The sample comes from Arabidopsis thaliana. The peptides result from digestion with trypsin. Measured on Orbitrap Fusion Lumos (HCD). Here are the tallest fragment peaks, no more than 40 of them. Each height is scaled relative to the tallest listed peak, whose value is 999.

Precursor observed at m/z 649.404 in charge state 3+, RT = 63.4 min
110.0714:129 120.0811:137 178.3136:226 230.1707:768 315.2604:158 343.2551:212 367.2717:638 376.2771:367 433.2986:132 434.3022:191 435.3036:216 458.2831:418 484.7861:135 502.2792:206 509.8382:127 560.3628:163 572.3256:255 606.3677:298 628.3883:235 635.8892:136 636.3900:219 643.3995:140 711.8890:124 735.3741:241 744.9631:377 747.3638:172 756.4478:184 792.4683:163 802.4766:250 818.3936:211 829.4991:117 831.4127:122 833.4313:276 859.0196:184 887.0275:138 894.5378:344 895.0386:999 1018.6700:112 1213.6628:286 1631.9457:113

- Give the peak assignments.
  230.1707 -> intact tag, 315.2604 -> a1, 343.2551 -> b1, 367.2717 -> y2^2, 376.2771 -> y1, 458.2831 -> b2, 509.8382 -> y5^2, 560.3628 -> y6^2, 628.3883 -> b4, 643.3995 -> p-18^3, 744.9631 -> y10^2, 756.4478 -> b5, 802.4766 -> y11^2, 1018.6700 -> y5, 1213.6628 -> b10

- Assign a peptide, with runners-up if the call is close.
    [TMT6plex]-IDGIQATGLDK[TMT6plex]K[TMT6plex] (0.99)